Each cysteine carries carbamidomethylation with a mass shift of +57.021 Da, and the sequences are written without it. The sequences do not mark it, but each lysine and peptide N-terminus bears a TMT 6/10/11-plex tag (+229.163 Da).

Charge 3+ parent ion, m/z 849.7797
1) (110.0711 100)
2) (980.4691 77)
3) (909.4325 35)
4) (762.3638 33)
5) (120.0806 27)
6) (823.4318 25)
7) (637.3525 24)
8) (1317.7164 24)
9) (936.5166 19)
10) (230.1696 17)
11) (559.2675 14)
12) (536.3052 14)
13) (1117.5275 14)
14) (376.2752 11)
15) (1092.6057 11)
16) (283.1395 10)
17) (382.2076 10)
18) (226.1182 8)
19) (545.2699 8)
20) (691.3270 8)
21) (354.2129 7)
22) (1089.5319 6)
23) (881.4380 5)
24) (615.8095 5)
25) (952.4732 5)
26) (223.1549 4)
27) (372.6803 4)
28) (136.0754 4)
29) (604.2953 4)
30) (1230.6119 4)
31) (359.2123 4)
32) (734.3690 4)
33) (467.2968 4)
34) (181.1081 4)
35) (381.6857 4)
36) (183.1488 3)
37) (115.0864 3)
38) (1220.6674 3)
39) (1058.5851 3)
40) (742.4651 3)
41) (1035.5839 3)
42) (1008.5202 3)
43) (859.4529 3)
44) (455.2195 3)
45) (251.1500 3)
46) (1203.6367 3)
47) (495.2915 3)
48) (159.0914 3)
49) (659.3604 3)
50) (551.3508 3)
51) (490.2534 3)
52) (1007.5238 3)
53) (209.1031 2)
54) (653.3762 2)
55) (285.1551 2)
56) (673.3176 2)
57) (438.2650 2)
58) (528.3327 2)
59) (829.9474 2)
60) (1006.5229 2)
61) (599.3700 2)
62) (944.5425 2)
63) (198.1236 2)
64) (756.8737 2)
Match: EMNSAFAHLPQGVLWTCK (0.99)
PTMs: only the fixed ones
Precursor error: -0.3 ppm
Explained intensity: 89%
Cleavages seen: 17 of 17
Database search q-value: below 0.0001
Precursor neutral mass: 2546.317 Da
Residues whose order the peaks leave open: none
Labelled peaks: imm. H = 110.07, imm. F = 120.08, imm. W = 159.09, internal-AH-28 = 181.11, internal-PQ-28 = 198.12, internal-AH = 209.10, internal-HL-28 = 223.15, internal-PQ = 226.12, intact tag = 230.17, internal-HL = 251.15, internal-PQG = 283.14, internal-QGV = 285.16, b(1) = 359.21, y(1) = 376.28, internal-PQGV = 382.21, b(2) = 490.25, internal-PQGVL = 495.29, y(2) = 536.31, b(8)^2 = 559.27, b(3) = 604.30, b(9)^2 = 615.81, y(3) = 637.35, y(9)^2 = 659.36, b(4)-18 = 673.32, b(4) = 691.33, a(5) = 734.37, b(12)^2 = 756.87, b(5) = 762.36, y(4) = 823.43, a(6) = 881.44, b(6) = 909.43, y(5) = 936.52, a(7) = 952.47, b(7) = 980.47, b(16)^2 = 1006.52, y(6) = 1035.58, a(8) = 1089.53, y(7) = 1092.61, b(8) = 1117.53, y(8)-17 = 1203.64, y(8) = 1220.67, b(9) = 1230.61, y(9) = 1317.72
Likely interfering peptide: GQILTMANPIIGNGGAPDTTARDELGLNK, charge 4, m/z 849.71; its peaks: b(3) = 528.33, b(5) = 742.47, b(7) = 944.54, b(8) = 1058.59

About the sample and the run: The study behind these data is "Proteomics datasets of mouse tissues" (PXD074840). This one is from Mus musculus. Sample conditions: strain: C57BL/6N; sex: male and female mixed in TMT set. Proteins were subjected to digestion with trypsin. Instrument: Orbitrap Exploris 240, HCD.